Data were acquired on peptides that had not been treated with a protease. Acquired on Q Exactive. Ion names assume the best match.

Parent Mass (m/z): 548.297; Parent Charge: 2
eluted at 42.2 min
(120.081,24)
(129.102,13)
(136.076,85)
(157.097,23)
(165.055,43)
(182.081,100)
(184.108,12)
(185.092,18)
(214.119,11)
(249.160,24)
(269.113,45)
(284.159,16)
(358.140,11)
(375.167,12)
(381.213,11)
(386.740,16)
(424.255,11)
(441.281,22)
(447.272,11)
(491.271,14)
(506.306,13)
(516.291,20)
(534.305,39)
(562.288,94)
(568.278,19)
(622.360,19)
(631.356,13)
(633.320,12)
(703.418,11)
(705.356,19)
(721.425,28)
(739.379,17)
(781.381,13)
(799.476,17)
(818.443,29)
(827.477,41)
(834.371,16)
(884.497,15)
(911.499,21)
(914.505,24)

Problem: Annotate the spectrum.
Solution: y(1) at 182.081, y(2) at 269.113, y(5) at 562.288, y(8) at 911.499, b(2) at 185.092, b(3) at 284.159, b(5) at 534.305, b(6) at 631.356, b(8) at 827.477, b(9) at 914.505, b(5)-18 at 516.291, a(2) at 157.097, a(5) at 506.306, int PPVS at 381.213, int PVIH at 447.272, imm. Y at 136.076

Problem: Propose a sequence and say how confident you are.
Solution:
- SPVIHPPVSY (0.99)

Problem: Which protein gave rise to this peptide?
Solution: V-type proton ATPase subunit S1 (ATP6AP1, Q15904), residues 251 to 260.

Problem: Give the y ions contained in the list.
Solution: y1, y2, y5 and y8.